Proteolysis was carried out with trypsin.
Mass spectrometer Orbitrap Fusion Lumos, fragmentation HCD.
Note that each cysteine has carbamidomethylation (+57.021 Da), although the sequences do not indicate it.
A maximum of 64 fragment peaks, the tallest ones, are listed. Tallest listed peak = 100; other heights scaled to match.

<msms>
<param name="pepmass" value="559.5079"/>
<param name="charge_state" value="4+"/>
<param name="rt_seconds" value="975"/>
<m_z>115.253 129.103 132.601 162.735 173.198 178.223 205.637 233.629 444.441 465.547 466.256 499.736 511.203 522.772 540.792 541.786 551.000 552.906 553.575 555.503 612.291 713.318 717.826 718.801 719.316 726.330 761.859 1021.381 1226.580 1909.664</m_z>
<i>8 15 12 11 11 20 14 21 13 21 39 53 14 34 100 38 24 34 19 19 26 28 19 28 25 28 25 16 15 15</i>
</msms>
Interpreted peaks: 466.256 is y4; 233.629 is y4^2+; 713.318 is y6; 499.736 is b8^2+; 612.291 is b10^2+; 465.547 is b12^3+; 726.330 is b13^2+; 761.859 is b14^2+; 717.826 is b13-17^2+
Likeliest peptide: RRECNNPAPQNGGASCPGHR
ID confidence: 90%
Next best: none in contention
Modifications: only the fixed ones
Calculated mass: 2233.9930 Da
Precursor error: +4.2 ppm
Explained intensity: 35%
Order not shown by the fragments: R1-A8, P9-Q10, N11-G12, S15-C16, P17-R20